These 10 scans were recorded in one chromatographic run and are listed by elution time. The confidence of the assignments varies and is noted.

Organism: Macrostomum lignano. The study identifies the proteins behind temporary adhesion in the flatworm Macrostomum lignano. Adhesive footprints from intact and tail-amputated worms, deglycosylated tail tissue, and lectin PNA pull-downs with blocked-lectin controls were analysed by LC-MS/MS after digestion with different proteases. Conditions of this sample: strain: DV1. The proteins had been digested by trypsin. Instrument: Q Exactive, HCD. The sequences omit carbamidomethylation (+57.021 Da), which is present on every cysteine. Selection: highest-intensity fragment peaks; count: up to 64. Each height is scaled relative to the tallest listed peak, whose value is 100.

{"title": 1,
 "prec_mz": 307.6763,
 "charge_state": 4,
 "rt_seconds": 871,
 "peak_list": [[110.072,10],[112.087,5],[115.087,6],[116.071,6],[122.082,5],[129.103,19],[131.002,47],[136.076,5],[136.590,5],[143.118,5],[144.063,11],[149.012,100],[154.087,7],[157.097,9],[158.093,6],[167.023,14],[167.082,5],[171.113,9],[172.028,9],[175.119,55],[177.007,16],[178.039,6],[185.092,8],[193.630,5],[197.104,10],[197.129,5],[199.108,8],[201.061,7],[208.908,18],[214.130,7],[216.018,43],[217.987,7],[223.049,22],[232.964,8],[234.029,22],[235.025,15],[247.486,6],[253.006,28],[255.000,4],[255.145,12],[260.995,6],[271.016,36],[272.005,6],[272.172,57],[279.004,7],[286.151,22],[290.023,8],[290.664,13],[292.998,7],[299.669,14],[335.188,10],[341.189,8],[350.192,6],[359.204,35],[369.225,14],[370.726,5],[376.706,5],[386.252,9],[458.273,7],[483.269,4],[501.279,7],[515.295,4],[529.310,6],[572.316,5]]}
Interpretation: TPLSATQRTPR
Est. probability: 40%
Ions assigned: 175.12 y1, 272.17 y2, 136.59 y2^2+, 515.30 y9^2+, 199.11 b2, 158.09 y1-NH3, 255.15 y2-NH3, 171.11 a2, 112.09 R-NH3 immonium

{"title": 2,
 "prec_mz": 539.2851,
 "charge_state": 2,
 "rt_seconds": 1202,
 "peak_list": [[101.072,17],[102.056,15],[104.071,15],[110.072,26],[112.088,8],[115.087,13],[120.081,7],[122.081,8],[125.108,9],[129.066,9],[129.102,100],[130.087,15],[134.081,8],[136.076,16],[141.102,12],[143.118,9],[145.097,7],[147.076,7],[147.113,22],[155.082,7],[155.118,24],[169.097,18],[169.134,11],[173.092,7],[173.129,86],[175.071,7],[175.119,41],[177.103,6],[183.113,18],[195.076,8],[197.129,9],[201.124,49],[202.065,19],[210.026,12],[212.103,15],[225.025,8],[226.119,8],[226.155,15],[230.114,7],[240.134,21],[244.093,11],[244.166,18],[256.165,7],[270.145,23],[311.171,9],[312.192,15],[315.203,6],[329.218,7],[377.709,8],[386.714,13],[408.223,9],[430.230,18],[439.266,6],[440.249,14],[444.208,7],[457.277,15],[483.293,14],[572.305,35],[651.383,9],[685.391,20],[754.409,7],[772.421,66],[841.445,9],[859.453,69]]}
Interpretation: no peptide assigned

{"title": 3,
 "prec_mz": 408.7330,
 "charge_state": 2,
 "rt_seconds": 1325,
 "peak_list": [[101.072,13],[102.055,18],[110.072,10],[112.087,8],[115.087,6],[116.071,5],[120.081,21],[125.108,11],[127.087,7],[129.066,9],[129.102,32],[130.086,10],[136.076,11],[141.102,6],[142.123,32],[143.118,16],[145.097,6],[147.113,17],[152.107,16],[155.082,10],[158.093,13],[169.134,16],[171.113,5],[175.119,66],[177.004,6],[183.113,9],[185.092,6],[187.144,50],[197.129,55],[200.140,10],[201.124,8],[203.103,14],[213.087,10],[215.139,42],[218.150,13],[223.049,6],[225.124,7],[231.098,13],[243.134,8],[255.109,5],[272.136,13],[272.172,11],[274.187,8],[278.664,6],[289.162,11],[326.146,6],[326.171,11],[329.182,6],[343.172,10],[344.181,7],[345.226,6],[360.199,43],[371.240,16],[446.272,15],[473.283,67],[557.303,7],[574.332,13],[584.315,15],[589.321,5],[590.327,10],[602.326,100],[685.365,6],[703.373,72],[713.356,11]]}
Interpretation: LTELANR
Est. probability: 95%
Formula: C34H61N11O12 | Cleavages seen: 6 of 6
Ions assigned: 175.12 y1, 289.16 y2, 360.20 y3, 473.28 y4, 602.33 y5, 703.37 y6, 215.14 b2, 344.18 b3, 158.09 y1-NH3, 272.14 y2-NH3, 343.17 y3-NH3, 584.32 y5-H2O, 685.37 y6-H2O, 197.13 b2-H2O, 326.17 b3-H2O, 187.14 a2, 203.10 internal-TE-CO, 213.09 internal-TE-H2O, 225.12 internal-EL-H2O, 231.10 internal-TE, 243.13 internal-EL, 102.06 E immonium, 112.09 R-NH3 immonium

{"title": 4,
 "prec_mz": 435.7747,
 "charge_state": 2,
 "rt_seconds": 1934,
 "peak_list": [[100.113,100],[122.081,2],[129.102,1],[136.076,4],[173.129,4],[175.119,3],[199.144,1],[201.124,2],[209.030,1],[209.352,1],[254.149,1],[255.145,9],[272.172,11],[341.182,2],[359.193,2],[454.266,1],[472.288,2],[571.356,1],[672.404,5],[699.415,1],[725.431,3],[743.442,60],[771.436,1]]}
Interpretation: ALTLSLPR
Est. probability: 70%
Ions assigned: 175.12 y1, 272.17 y2, 472.29 y4, 255.15 y2-NH3

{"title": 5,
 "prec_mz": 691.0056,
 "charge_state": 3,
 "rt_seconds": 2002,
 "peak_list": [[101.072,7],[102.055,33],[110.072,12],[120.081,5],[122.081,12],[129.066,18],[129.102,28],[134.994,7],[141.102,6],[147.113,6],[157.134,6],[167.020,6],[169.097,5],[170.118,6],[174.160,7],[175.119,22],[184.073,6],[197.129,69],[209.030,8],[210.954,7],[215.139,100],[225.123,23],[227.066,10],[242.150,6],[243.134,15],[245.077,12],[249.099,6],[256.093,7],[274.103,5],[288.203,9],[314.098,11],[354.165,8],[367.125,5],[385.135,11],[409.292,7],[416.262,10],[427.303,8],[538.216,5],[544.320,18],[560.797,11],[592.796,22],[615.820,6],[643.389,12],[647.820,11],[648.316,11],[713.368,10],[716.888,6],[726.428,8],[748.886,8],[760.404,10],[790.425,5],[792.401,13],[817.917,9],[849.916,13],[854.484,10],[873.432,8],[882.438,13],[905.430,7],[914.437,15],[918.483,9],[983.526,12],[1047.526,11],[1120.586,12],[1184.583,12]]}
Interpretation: none found
Several fragments fit a peptide of similar m/z: EIEDSALQHEQM[Oxidation]VQQLR (3+), giving 175.12 y1, 243.13 b2, 288.20 y2, 416.26 y3, 544.32 y4, 643.39 y5, 790.43 y6, 918.48 y7, 1047.53 y8, 1184.58 y9

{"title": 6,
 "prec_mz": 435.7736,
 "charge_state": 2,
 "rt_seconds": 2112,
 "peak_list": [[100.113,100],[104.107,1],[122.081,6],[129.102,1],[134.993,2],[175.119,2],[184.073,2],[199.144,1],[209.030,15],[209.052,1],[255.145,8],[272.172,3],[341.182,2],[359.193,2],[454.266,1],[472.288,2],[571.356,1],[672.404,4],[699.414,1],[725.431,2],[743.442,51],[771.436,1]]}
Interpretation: ALTLSLPR
Est. probability: 70%
Ions assigned: 175.12 y1, 272.17 y2, 472.29 y4, 255.15 y2-NH3

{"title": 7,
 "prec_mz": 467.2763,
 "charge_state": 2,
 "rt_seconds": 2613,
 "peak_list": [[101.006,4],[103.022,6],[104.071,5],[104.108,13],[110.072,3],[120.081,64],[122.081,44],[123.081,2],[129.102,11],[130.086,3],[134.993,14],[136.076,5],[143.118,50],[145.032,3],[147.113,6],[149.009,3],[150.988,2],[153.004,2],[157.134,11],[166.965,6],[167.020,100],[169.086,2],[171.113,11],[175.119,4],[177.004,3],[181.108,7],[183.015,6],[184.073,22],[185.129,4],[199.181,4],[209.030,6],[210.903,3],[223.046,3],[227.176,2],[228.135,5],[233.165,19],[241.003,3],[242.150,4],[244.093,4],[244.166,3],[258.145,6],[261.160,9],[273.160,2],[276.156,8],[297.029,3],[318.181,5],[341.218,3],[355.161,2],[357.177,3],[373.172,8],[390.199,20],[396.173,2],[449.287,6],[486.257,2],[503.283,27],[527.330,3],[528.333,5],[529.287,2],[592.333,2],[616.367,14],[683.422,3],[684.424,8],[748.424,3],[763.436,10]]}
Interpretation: GLFIINEK
Est. probability: 95%
Formula: C44H72N10O12 | Cleavages seen: 6 of 7
Ions assigned: 147.11 y1, 276.16 y2, 390.20 y3, 503.28 y4, 616.37 y5, 763.44 y6, 171.11 b2, 318.18 b3, 129.10 y1-H2O, 130.09 y1-NH3, 258.15 y2-H2O, 373.17 y3-NH3, 486.26 y4-NH3, 143.12 a2, 341.22 internal-IIN, 357.18 internal-INE, 120.08 F immonium

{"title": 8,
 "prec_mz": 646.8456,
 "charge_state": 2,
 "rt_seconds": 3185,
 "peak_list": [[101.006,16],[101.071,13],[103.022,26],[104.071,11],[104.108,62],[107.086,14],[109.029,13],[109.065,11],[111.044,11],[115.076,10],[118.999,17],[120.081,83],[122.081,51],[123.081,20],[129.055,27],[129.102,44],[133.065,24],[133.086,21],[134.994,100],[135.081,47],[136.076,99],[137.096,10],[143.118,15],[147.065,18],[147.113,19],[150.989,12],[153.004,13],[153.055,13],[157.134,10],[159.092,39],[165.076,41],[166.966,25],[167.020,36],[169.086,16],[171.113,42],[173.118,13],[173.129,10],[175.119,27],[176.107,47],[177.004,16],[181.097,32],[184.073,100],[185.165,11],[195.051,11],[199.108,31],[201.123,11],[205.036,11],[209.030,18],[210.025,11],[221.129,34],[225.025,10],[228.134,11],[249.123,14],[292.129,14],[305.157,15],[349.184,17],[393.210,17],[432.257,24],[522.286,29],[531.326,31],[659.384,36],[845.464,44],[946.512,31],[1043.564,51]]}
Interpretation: no reliable match

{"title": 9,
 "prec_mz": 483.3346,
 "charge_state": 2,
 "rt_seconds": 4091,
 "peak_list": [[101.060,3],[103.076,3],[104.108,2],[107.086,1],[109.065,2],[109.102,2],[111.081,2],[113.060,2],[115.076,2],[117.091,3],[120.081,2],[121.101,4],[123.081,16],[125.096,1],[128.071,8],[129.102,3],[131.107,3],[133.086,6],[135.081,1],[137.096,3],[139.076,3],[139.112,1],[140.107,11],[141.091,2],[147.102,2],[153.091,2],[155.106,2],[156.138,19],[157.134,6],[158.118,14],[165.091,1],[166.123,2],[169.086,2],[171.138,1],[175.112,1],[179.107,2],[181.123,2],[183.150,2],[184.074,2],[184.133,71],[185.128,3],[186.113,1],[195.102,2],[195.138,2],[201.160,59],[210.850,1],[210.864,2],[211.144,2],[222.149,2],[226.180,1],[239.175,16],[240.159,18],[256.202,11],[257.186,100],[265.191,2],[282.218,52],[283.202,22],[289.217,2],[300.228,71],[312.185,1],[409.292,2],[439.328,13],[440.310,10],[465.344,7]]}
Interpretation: unassigned

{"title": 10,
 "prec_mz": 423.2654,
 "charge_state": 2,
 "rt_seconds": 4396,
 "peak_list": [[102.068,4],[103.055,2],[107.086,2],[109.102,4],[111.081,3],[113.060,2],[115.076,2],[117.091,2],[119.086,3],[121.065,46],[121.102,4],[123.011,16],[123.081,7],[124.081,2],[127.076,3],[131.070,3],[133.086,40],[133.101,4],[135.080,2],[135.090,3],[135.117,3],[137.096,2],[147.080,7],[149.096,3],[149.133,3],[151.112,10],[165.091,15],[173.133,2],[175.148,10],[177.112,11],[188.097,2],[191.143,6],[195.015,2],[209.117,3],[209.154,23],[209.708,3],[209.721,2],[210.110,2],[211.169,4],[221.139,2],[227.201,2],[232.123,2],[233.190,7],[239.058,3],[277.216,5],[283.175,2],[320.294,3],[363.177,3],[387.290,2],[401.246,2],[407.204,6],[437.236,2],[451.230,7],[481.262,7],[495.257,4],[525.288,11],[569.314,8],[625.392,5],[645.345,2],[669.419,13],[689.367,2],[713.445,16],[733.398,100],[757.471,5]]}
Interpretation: not identified